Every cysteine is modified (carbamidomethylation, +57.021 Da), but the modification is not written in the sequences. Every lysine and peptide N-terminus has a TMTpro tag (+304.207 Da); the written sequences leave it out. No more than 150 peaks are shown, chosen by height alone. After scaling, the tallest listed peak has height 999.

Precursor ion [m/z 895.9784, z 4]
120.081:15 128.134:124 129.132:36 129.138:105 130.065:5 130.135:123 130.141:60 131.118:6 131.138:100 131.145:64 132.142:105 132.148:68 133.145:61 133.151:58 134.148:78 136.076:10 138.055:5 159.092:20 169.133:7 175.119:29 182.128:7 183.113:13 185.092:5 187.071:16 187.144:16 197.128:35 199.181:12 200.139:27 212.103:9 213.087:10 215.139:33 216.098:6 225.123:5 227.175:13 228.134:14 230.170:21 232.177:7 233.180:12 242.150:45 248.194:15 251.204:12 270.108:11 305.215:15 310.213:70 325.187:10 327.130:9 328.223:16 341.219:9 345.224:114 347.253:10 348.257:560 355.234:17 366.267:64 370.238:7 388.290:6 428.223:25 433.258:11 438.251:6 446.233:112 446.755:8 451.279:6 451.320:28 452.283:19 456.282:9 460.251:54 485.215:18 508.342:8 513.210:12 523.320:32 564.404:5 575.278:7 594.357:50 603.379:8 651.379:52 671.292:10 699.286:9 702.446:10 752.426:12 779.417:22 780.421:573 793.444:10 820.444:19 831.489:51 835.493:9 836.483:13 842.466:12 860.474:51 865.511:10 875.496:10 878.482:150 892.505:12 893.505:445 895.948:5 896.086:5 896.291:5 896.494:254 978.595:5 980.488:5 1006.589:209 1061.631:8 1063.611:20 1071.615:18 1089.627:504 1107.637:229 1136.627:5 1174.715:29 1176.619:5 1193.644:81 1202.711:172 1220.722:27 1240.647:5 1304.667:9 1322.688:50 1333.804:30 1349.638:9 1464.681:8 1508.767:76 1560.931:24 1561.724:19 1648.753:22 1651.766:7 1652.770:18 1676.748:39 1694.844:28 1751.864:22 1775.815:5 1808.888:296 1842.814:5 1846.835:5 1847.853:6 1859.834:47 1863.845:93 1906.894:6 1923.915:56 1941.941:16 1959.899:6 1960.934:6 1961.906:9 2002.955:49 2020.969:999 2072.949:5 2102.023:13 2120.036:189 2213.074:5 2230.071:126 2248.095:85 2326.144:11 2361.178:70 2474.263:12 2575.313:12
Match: FAAGELLTLLQVPDGGWWEGEKDDGLR
Confidence in the match: 99%
Elemental formula: C151[13C]14H252N36[15N]4O48
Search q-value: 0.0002
Observed mass: 3579.884 Da
Order not fixed by the main ion series: E21-K22, G25-L26
Peak annotations: {"2020.969": "y15", "780.421": "b5", "1089.627": "b8-H2O", "893.505": "b6", "1808.888": "y13", "1107.637": "b8", "1006.589": "b7", "2120.036": "y16", "1202.711": "b9-H2O", "2230.071": "y17-H2O", "128.134": "tag reporter", "130.135": "tag reporter", "345.224": "y3", "132.142": "tag reporter", "129.138": "tag reporter", "131.138": "tag reporter", "2248.095": "y17", "1193.644": "y8", "134.148": "tag reporter", "1508.767": "y10", "310.213": "internal-LLT-H2O", "2361.178": "y18", "132.148": "tag reporter", "131.145": "tag reporter", "133.145": "tag reporter", "130.141": "tag reporter", "133.151": "tag reporter", "1923.915": "y14", "460.251": "y4", "651.379": "b4", "1322.688": "y9", "594.357": "b3", "2002.955": "y15-H2O", "242.150": "internal-LQ", "129.132": "tag reporter", "197.128": "internal-VP", "215.139": "internal-LT", "523.320": "b2", "1333.804": "b10", "175.119": "y1", "1694.844": "y11", "1220.722": "b9", "200.139": "internal-QV-CO", "1560.931": "b12", "1751.864": "y12", "159.092": "imm W", "452.283": "b1", "355.234": "internal-LLQ", "187.144": "internal-LT-CO", "187.071": "internal-GE", "328.223": "internal-LLT", "305.215": "intact tag", "120.081": "imm F", "228.134": "internal-QV", "2102.023": "y16-H2O", "227.175": "internal-LL", "2474.263": "y19", "199.181": "internal-LL-CO", "2575.313": "y20", "752.426": "a5", "513.210": "internal-PDGGW", "270.108": "internal-PDG", "325.187": "internal-QVP", "875.496": "b6-H2O", "865.511": "a6", "213.087": "internal-PD", "456.282": "internal-TLLQ", "699.286": "internal-PDGGWW", "341.219": "internal-LQV", "327.130": "internal-PDGG", "1304.667": "y9-H2O", "169.133": "internal-VP-CO", "575.278": "y5", "1906.894": "y14-NH3", "1136.627": "y7", "978.595": "a7", "185.092": "internal-PD-CO", "1176.619": "y8-NH3"}

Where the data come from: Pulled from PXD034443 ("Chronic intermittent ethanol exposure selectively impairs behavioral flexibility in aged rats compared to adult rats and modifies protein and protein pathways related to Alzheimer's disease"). The analysed material came from Rattus norvegicus. Sample details: material: hippocampus; time: aged (70 weeks old at start); tmt mix: ethanol gavage and water gavage rats; fraction: 11. The proteins underwent trypsin digestion. What were the spectra measured on? Q Exactive HF.